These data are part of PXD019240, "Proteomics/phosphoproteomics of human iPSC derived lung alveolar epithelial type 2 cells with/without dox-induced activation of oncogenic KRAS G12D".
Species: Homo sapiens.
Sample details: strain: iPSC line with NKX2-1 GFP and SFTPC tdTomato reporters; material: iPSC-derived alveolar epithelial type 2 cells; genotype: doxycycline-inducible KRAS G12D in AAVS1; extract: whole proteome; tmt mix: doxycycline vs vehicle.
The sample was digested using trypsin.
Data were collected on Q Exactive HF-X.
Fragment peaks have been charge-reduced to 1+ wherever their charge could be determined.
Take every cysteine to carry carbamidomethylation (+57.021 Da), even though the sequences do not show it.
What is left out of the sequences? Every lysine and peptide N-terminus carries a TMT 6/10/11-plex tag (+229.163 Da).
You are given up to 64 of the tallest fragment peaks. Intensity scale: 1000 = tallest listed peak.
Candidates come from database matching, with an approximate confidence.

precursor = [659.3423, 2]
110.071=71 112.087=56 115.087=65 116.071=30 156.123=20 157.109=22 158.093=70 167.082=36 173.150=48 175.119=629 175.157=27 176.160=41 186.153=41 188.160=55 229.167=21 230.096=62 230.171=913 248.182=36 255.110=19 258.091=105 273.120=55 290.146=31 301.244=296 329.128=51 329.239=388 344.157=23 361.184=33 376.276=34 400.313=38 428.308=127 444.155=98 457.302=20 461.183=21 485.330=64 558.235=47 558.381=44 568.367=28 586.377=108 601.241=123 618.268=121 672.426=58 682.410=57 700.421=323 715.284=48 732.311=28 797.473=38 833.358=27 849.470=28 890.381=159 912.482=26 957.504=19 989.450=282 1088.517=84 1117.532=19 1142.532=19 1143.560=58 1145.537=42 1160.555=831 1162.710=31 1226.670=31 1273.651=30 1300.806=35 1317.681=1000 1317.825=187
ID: VVGTNPCADR (prob. 0.99)
PTMs: only the fixed ones; Theoretical neutral mass: 1316.6710 Da; Precursor error: -0.7 ppm; Intensity explained: 74%; Bonds covered: 9 of 9; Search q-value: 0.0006; Source protein: Low-density lipoprotein receptor-related protein 5 (LRP5, O75197); Precursor neutral mass: 1316.670 Da; Residues whose order the peaks leave open: none
Fragment matches: [(175.119, "y(1)"), (290.146, "y(2)"), (361.184, "y(3)"), (618.268, "y(5)"), (732.311, "y(6)"), (833.358, "y(7)"), (890.381, "y(8)"), (989.450, "y(9)"), (329.239, "b(1)"), (428.308, "b(2)"), (485.330, "b(3)"), (586.377, "b(4)"), (700.421, "b(5)"), (797.473, "b(6)"), (957.504, "b(7)"), (1143.560, "b(9)"), (157.109, "y(1)-H2O"), (158.093, "y(1)-NH3"), (273.120, "y(2)-NH3"), (344.157, "y(3)-NH3"), (601.241, "y(5)-NH3"), (715.284, "y(6)-NH3"), (568.367, "b(4)-H2O"), (682.410, "b(5)-H2O"), (301.244, "a(1)"), (400.313, "a(2)"), (558.381, "a(4)"), (672.426, "a(5)"), (1317.681, "prec"), (230.096, "int(PC-CO)"), (258.091, "int(PC)"), (329.128, "int(PCA)"), (444.155, "int(PCAD)"), (112.087, "imm. R-NH3"), (230.171, "whole tag")]